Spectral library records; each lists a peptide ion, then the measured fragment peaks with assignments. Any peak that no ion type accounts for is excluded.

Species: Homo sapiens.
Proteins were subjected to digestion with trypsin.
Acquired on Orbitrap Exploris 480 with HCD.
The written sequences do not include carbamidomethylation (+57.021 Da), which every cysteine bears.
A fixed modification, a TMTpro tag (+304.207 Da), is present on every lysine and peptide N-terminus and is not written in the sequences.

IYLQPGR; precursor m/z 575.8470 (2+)
112.087 = 0.207 [Imm-R-17]
136.075 = 0.425 [Imm-Y]
158.092 = 0.312 [y1-17]
175.119 = 1.000 [y1]
215.114 = 0.200 [y2-17]
305.214 = 0.662 [cleaved tag]
312.166 = 0.704 [y3-17]
329.192 = 0.579 [y3]
390.303 = 0.250 [a1]
418.298 = 0.633 [b1]
457.251 = 0.107 [y4]
581.360 = 0.317 [b2]
694.446 = 0.149 [b3]
Assignment confidence: probable, 95%

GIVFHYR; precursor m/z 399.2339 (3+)
110.071 = 0.760 [Imm-H]
112.087 = 0.032 [Imm-R-17]
120.080 = 0.945 [Imm-F]
136.075 = 0.123 [Imm-Y]
157.108 = 0.034 [y1-18]
158.092 = 0.042 [y1-17]
175.119 = 0.388 [y1]
238.124 = 0.293 [y3^2]
257.139 = 0.062 [internal FH-28]
273.134 = 0.061 [internal HY-28]
285.134 = 0.234 [internal FH]
301.129 = 0.109 [internal HY]
305.213 = 0.075 [cleaved tag]
311.658 = 0.052 [y4^2]
321.155 = 0.099 [y2-17]
334.240 = 0.048 [a1]
338.182 = 0.404 [y2]
362.235 = 1.000 [b1]
384.202 = 0.046 [internal VFH]
447.324 = 0.441 [a2]
448.197 = 0.042 [internal FHY]
458.213 = 0.081 [y3-17]
475.240 = 0.447 [y3]
475.319 = 0.949 [b2]
546.393 = 0.071 [a3]
574.386 = 0.273 [b3]
605.281 = 0.087 [y4-17]
622.308 = 0.516 [y4]
721.374 = 0.130 [y5]
Assignment confidence: secure, 99%

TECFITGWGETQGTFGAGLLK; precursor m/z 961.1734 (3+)
120.081 = 0.380 [Imm-F]
159.076 = 0.056 [internal TG]
159.091 = 0.554 [Imm-W]
186.087 = 0.044 [internal QG]
187.071 = 0.055 [internal GE]
230.113 = 0.136 [internal TQ]
244.108 = 0.096 [internal GW]
269.124 = 0.063 [internal TQG-18]
270.108 = 0.068 [internal GET-18]
287.134 = 0.076 [internal TQG]
288.118 = 0.047 [internal GET]
305.214 = 0.134 [cleaved tag]
345.155 = 0.046 [internal TGW]
402.176 = 0.047 [internal TGWG]
406.262 = 0.109 [b1]
451.319 = 1.000 [y1]
474.196 = 0.042 [internal WGET]
535.304 = 0.129 [b2]
564.403 = 0.869 [y2]
677.487 = 0.186 [y3]
695.334 = 0.291 [b3]
734.508 = 0.755 [y4]
805.545 = 0.249 [y5]
814.407 = 0.135 [a4]
842.402 = 0.720 [b4]
862.566 = 0.563 [y6]
927.491 = 0.149 [a5]
955.486 = 0.783 [b5]
1009.634 = 0.212 [y7]
1038.522 = 0.109 [b6-18]
1056.533 = 0.475 [b6]
1095.544 = 0.104 [b7-18]
1110.684 = 0.070 [y8]
1113.555 = 0.600 [b7]
1149.695 = 0.058 [y9-18]
1167.705 = 0.163 [y9]
1271.639 = 0.186 [a8]
1299.634 = 0.240 [b8]
1356.655 = 0.126 [b9]
1485.696 = 0.166 [b10]
1586.741 = 0.062 [b11]
Assignment confidence: secure, 99%

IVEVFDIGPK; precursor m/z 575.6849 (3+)
120.081 = 0.714 [Imm-F]
155.081 = 0.039 [internal GP]
201.123 = 0.148 [internal VE-28]
219.149 = 0.038 [internal VF-28]
229.118 = 0.062 [internal VE]
235.107 = 0.032 [internal FD-28]
247.144 = 0.033 [internal VF]
263.102 = 0.144 [internal FD]
274.689 = 0.475 [y2^2]
303.200 = 0.048 [y3^2]
305.214 = 0.101 [cleaved tag]
362.171 = 0.053 [internal VFD]
390.303 = 0.081 [a1]
418.298 = 0.386 [b1]
451.319 = 0.506 [y1]
489.372 = 0.017 [a2]
517.366 = 0.290 [b2]
548.372 = 0.673 [y2]
587.383 = 0.022 [y3-18]
605.393 = 0.565 [y3]
618.413 = 0.081 [a3]
646.408 = 1.000 [b3]
717.481 = 0.059 [a4]
727.468 = 0.035 [b4-18]
745.477 = 0.635 [b4]
833.501 = 0.050 [y5]
892.545 = 0.068 [b5]
989.566 = 0.016 [b6-18]
1007.571 = 0.580 [b6]
1120.650 = 0.012 [b7]
Assignment confidence: secure, 99%

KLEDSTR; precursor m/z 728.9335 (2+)
112.087 = 0.044 [Imm-R-17]
158.092 = 0.048 [y1-17]
175.119 = 0.273 [y1]
276.166 = 0.038 [y2]
305.214 = 0.060 [cleaved tag]
363.198 = 1.000 [y3]
461.198 = 0.031 [y4-17]
478.224 = 0.223 [y4]
547.837 = 0.072 [b4^2]
607.267 = 0.045 [y5]
719.927 = 0.128 [prec-18^2]
720.352 = 0.097 [y6]
720.420 = 0.389 [prec-17^2]
737.514 = 0.109 [b1]
850.601 = 0.038 [b2]
979.643 = 0.073 [b3]
1094.668 = 0.354 [b4]
Assignment confidence: secure, 99%